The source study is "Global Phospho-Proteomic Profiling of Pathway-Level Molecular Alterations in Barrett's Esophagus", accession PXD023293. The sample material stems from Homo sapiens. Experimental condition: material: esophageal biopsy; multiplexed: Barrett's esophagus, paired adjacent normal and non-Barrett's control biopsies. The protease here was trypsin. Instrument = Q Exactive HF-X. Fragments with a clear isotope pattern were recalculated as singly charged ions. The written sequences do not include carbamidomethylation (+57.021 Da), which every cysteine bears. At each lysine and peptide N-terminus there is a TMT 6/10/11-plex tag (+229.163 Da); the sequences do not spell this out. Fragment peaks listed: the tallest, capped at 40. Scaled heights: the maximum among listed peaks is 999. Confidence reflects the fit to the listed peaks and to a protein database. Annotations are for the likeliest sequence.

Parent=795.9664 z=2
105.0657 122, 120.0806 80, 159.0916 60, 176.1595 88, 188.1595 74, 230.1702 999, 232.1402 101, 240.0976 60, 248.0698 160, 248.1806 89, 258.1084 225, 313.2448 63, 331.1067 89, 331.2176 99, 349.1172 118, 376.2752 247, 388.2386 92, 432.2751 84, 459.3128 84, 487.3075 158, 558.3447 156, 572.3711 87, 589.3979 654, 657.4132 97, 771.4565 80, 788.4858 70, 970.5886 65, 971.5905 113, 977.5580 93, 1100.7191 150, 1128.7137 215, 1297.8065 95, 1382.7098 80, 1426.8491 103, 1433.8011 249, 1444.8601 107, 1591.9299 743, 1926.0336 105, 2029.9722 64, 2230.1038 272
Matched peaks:
* 331.22 = b1
* 388.24 = b2
* 487.31 = b3
* 558.34 = b4
* 657.41 = b5
* 771.46 = b6
* 1128.71 = b7
* 459.31 = a3
* 1100.72 = a7
* 120.08 = Imm-F
* 230.17 = cleaved tag
Suggested sequence: TGVAVNKPAEF
ID confidence: 99%
Formula: C67[13C]8H121N15[15N]2O20; Calculated mass: 1589.9183 Da; Precursor mass error: -0.0 ppm; Cleavages seen: 7 of 10; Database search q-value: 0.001; Protein's organism: Homo sapiens; Observed mass: 1589.918 Da